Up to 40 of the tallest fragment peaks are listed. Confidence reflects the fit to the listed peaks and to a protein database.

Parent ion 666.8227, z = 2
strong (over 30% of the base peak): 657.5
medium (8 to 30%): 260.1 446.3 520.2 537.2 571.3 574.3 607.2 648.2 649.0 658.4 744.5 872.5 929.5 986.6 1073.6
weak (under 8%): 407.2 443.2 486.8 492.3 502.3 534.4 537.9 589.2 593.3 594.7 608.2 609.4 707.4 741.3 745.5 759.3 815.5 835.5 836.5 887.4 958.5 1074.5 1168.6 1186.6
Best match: GSDSGGGAGIQADIK - 99%
Monoisotopic mass: 1331.6317 Da
Error: -0.7 ppm
Intensity explained: 70%
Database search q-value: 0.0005
Taxon: Bacillus subtilis
Termini: one end was not made by the enzyme
Peak annotations: 260.1 -> b3 or y2, 443.2 -> b6-H2O, 446.3 -> y4, 537.2 -> y12²⁺, 571.3 -> b8-H2O, 574.3 -> y5, 589.2 -> b8, 594.7 -> y13²⁺, 657.5 -> precursor-H2O²⁺, 741.3 -> b10-H2O, 744.5 -> y7, 745.5 -> y7+i, 759.3 -> b10, 815.5 -> y8, 872.5 -> y9, 887.4 -> b11, 929.5 -> y10, 958.5 -> b12, 986.6 -> y11, 1073.6 -> y12, 1074.5 -> y12+i, 1168.6 -> b14-H2O, 1186.6 -> b14

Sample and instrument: The sample material stems from Bacillus subtilis subsp. subtilis str. 168. Sample details: strain: 168 trp+; material: cells (intracellular proteins); extract: Lys-C digest; method: LTQ Orbitrap Elite, CID. Tandem mass spectra were obtained by CID. The fragment scans are low resolution (about ±0.5 m/z).